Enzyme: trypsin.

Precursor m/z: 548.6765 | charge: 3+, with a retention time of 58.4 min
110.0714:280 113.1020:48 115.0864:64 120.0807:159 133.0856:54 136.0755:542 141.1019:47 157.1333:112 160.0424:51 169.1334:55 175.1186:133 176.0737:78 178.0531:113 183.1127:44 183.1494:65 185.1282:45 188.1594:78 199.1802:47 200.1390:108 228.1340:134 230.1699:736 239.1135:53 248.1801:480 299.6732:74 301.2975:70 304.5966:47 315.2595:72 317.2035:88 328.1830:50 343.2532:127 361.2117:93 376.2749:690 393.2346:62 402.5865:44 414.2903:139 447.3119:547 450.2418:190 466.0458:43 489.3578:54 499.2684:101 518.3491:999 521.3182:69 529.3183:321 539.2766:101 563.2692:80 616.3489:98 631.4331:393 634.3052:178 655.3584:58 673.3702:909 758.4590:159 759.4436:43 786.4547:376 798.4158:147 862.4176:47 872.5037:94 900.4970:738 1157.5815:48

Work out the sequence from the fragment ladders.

The precursor ion (m/z 548.6765, charge 3+) has a neutral mass of 1643.008 Da.

y ladder (C-terminus first), start = water + proton (19.018):
y1 376.2749: +357.2571 = K(+229.16)
y2 447.3119: +71.0370 = A
y3 518.3491: +71.0372 = A
y4 631.4331: +113.0840 = L/I
From the last y ion to the whole peptide (MH+): 1012.58 = a gap, not read here

The b series is read from the N-terminus and starts from a proton (1.007):
b1 343.2532: +342.2459 = L/I with the terminal +229.16
b2 414.2903: +71.0371 = A
b3 529.3183: +115.0280 = D
b4 616.3489: +87.0306 = S
b5 673.3702: +57.0213 = G
b6 786.4547: +113.0845 = L/I
b7 900.4970: +114.0423 = N

b 900.4970 plus y 631.4331 differs from the neutral mass plus two protons by 113.09 = L/I

Match = [TMT6plex]-LADSGLNIIAAK[TMT6plex], mass (calc.) = 1643.002 Da. Note that the steps do not separate L from I.

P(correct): 99%
Matched peaks: 157.1333 IA-CO internal | 185.1282 IA internal | 200.1390 LN-CO internal | 228.1340 LN internal | 230.1699 intact tag | 315.2595 a_1+ | 343.2532 b_1+ | 376.2749 y_1+ | 414.2903 b_2+ | 447.3119 y_2+ | 518.3491 y_3+ | 529.3183 b_3+ | 616.3489 b_4+ | 631.4331 y_4+ | 655.3584 b_5-H2O+ | 673.3702 b_5+ | 758.4590 a_6+ | 786.4547 b_6+ | 872.5037 a_7+ | 900.4970 b_7+